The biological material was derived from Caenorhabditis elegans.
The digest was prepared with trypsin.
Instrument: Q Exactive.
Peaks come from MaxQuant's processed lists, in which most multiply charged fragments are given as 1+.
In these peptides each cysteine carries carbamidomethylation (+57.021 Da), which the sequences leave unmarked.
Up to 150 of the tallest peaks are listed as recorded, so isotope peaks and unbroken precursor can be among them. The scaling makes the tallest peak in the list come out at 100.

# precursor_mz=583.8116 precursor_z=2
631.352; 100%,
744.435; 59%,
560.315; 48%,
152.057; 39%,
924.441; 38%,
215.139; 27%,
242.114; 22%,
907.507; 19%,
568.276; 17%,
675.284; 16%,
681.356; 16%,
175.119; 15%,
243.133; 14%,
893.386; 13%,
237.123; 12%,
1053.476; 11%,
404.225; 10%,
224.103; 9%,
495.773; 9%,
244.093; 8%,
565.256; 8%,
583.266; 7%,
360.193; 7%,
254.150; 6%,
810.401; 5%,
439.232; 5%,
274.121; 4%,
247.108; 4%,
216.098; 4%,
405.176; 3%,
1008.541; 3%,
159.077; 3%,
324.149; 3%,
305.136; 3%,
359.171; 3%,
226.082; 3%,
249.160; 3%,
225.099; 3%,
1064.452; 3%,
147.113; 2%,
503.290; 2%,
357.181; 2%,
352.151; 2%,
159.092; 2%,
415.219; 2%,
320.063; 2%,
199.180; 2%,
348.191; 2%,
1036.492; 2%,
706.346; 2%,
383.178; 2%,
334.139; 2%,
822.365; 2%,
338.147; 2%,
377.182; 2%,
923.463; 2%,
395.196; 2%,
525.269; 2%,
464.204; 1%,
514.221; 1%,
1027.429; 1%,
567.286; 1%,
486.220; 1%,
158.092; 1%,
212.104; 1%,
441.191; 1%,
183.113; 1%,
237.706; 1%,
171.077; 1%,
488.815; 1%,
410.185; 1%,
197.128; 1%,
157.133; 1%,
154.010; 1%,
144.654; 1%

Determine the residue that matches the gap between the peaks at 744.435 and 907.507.
Observed difference: 163.072. Matching residue: tyrosine (Y). Residue mass: 163.063.

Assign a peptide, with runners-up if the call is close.
ASTYLAGVQTR
Confidence in the match: 99%

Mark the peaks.
158.092 y1-NH3
159.077 b2
175.119 y1
242.114 b3-H2O
334.139 internal STY-H2O
348.191 internal YLA
352.151 internal STY
404.225 y3
405.176 b4-H2O
495.773 y9-H2O^2
503.290 y4
560.315 y5
631.352 y6
744.435 y7
907.507 y8
1008.541 y9

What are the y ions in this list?
y1, y3, y4, y5, y6, y7, y8 and y9.